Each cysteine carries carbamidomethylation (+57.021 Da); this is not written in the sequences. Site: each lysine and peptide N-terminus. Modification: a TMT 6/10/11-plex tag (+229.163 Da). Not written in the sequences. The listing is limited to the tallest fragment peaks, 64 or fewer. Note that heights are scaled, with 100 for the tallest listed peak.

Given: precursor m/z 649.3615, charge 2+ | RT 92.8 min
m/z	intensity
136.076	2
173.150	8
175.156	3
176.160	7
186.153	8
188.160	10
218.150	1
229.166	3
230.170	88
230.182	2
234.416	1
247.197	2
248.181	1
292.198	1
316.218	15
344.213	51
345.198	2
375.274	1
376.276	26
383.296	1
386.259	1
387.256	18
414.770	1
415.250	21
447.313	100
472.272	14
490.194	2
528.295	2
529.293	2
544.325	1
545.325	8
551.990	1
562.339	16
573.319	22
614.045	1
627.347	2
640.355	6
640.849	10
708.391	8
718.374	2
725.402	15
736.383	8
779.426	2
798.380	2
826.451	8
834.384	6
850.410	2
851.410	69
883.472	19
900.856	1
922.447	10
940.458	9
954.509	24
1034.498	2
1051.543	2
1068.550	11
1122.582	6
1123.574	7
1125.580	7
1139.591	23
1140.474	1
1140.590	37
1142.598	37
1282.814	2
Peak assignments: 376.28 = y1+ +K, 447.31 = y2+ +A, 562.34 = y3+ +D, 725.40 = y4+ +Y, 826.45 = y5+ +T, 883.47 = y6+ +G, 954.51 = y7+ +A, 344.21 = b1+ +N, 415.25 = b2+ +A, 472.27 = b3+ +G, 573.32 = b4+ +T, 736.38 = b5+ +Y, 851.41 = b6+ +D, 922.45 = b7+ +A, 544.33 = y3-H2O+, 718.37 = b5-H2O+, 834.38 = b6-NH3+, 316.22 = a1+, 387.26 = a2+, 545.33 = a4+, 708.39 = a5+, 640.36 = precursor-H2O++, 640.85 = precursor-NH3++, 136.08 = imm Y, 230.17 = tag ion
Best match: NAGTYDAK
Match confidence: confident, 99%
Modified residues: only the fixed ones; Bonds covered: 7 of 7; Protein match: Tubulin polymerization-promoting protein family member 3 (TPPP3, Q9BW30); Taxon: Homo sapiens

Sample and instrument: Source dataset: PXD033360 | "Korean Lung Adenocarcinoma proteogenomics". The sample analysed here came from Homo sapiens. Experimental condition: material: lung tissue; clinical group: never-smoker lung adenocarcinoma without EGFR or ALK alteration; extract: tryptic peptides, high-pH reversed-phase fraction, global proteome; fraction: 10. Digestion protease: trypsin. Data were collected with HCD fragmentation on Q Exactive.